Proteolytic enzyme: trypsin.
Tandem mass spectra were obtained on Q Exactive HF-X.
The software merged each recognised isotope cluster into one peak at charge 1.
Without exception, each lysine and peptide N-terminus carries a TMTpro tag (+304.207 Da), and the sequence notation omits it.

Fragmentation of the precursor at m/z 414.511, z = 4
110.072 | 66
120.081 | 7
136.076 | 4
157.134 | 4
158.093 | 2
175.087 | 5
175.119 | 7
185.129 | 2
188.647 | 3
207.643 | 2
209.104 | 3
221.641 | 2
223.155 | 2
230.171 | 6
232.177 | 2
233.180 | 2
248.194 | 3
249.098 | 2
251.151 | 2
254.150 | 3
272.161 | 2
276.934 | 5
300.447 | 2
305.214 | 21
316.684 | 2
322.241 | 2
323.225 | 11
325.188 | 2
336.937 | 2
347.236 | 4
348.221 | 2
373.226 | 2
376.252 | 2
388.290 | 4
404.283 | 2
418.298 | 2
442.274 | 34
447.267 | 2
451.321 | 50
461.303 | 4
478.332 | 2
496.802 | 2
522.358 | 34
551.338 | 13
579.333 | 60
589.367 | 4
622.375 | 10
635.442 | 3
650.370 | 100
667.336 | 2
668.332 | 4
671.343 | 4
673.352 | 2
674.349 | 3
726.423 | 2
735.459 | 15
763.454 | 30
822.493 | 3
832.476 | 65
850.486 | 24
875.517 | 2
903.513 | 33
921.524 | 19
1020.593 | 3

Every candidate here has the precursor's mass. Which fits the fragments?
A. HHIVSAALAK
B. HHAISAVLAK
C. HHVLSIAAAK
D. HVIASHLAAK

Option: B; peptide: HHAISAVLAK.

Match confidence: 99%
Assigned peaks:
immonium H	110.072
internal AI-CO	157.134
internal AI	185.129
internal HA	209.104
b1²⁺	221.641
internal AIS-H2O	254.150
internal AIS	272.161
tag ion	305.214
b3-H2O²⁺	316.684
b4-H2O²⁺	373.226
b1	442.274
y1	451.321
y2	522.358
a2	551.338
b2	579.333
a3	622.375
y3	635.442
b3	650.370
a4	735.459
b4	763.454
a5	822.493
b5-H2O	832.476
b5	850.486
b6-H2O	903.513
b6	921.524
b7	1020.593